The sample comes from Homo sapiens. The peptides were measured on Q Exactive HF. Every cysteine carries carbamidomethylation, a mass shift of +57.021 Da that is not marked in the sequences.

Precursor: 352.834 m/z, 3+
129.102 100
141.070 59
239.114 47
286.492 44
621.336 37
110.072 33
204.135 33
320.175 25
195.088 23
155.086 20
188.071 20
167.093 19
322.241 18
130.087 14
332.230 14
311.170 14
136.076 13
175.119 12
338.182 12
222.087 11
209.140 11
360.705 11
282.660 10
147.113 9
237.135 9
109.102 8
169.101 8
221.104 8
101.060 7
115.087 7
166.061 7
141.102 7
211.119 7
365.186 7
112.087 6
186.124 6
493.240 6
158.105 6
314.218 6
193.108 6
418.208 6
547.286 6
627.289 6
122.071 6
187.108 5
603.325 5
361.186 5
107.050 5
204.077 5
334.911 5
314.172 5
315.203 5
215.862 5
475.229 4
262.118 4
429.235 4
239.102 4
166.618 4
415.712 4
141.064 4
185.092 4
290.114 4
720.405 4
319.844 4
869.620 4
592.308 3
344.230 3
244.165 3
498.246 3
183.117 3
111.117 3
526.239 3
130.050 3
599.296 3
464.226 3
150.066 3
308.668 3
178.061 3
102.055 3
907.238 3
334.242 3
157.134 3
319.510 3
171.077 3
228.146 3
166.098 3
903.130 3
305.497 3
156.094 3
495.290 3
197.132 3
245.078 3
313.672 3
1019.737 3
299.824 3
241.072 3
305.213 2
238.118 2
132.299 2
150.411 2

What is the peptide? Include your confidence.
THVGS(ph)YKGK, secure, 99%

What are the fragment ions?
ion	m/z
immonium H	110.072
y1-18	129.102
y1-17	130.087
immonium Y	136.076
y1	147.113
y3-17^2+	158.105
y3^2+	166.618
y2-18	186.124
y2-17	187.108
y2	204.135
a2	211.119
b2-18	221.104
b2	239.114
y5-98^2+	282.660
y6-98^2+	311.170
y3-18	314.218
y3-17	315.203
prec-98^3+	320.175
y3	332.230
b3	338.182
y7-98^2+	360.705
y8-98^2+	429.235
b5-98	464.226
y4	495.290
y6-98	621.336
b6-98	627.289
y7-98	720.405

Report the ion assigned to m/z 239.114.
m/z 239.114, ion b2, the first 2 residues (TH), charge 1+.

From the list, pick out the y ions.
y1, y2, y3 and y4.

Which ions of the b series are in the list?
b2 and b3.

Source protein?
G-rich sequence factor 1 (GRSF1, Q12849), residues 331 to 339.